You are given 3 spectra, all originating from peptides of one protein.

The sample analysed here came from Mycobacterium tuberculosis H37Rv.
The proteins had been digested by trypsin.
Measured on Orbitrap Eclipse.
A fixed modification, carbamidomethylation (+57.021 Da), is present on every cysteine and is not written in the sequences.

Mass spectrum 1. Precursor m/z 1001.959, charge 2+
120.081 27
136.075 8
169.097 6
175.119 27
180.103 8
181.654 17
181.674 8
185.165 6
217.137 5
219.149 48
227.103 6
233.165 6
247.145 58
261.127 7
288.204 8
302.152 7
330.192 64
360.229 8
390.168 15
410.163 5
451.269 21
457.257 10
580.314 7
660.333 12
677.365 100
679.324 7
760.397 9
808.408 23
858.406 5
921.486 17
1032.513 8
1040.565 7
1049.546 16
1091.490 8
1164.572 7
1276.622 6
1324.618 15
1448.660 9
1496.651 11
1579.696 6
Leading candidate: VFIM(+15.99)GDCDQLMPEYLR
Probability correct: 99%
Assigned peaks: 677.365 (y5), 247.145 (b2), 219.149 (a2), 175.119 (y1), 120.081 (imm F), 808.408 (y6), 451.269 (y3), 921.486 (y7), 1049.546 (y8), 1324.618 (y10), 390.168 (internal PEY), 660.333 (y5-NH3), 1496.651 (y12), 1032.513 (y8-NH3), 288.204 (y2), 360.229 (b3), 136.075 (imm Y), 1164.572 (y9), 580.314 (y4), 261.127 (internal IM(+15.99)), 679.324 (b6), 227.103 (internal PE), 1579.696 (y13-CH4SO)

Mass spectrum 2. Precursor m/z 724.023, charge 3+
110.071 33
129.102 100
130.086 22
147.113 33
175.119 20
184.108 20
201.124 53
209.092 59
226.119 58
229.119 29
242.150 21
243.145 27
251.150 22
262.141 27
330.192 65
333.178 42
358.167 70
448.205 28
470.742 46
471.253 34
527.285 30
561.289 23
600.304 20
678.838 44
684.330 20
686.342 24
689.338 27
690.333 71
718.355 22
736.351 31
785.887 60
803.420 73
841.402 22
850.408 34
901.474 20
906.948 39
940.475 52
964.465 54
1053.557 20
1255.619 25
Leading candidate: NKDLEVDTSDLHIEIDADK
Probability correct: 99%
Assigned peaks: 129.102 (y1-H2O), 803.420 (y7), 690.333 (y6), 785.887 (y14(2+)), 226.119 (b2-NH3), 964.465 (y17(2+)), 201.124 (internal DL-CO), 940.475 (y8), 470.742 (y8(2+)), 678.838 (y12(2+)), 333.178 (y3), 906.948 (y16(2+)), 850.408 (y15(2+)), 471.253 (b4), 110.071 (imm H), 147.113 (y1), 736.351 (y13(2+)), 527.285 (y9(2+)), 229.119 (internal DL), 448.205 (y4), 243.145 (b2), 262.141 (y2), 1255.619 (y11), 561.289 (y5), 718.355 (precursor-NH3(3+)), 130.086 (y1-NH3), 841.402 (y15-H2O(2+)), 251.150 (internal LH), 1053.557 (y9), 600.304 (b5), 684.330 (b12(2+))

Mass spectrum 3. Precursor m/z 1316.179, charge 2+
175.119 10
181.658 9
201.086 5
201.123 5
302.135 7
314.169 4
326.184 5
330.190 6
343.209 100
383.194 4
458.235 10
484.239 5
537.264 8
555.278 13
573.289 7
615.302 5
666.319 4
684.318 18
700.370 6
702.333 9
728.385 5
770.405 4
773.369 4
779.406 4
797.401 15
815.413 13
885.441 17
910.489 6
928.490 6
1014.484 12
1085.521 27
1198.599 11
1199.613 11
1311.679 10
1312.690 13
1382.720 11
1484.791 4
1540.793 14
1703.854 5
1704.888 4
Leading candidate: SLAETAELLYGTALLAEGGALEDPAR
Probability correct: 99%
Assigned peaks: 343.209 (y3), 1085.521 (y11), 684.318 (b7-H2O), 885.441 (y9), 797.401 (b8-H2O), 1540.793 (y16), 555.278 (b6-H2O), 815.413 (b8), 1312.690 (y13 isotope), 1014.484 (y10), 1382.720 (y14), 1199.613 (y12 isotope), 1198.599 (y12), 1311.679 (y13), 175.119 (y1), 458.235 (y4), 702.333 (b7), 302.135 (internal AET), 573.289 (b6), 910.489 (b9-H2O), 928.490 (b9), 1703.854 (y17), 484.239 (b5-H2O), 326.184 (y3-NH3), 201.086 (internal AE), 201.123 (b2), 314.169 (internal LAE), 383.194 (b4-H2O)

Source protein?
Chaperone protein HtpG (htpG, P9WMJ7).

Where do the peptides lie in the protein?
NKDLEVDTSDLHIEIDADK (54-72), VFIMGDCDQLMPEYLR (321-336), SLAETAELLYGTALLAEGGALEDPAR (609-634).

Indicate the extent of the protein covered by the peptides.
9%, that is 61 of 647 residues.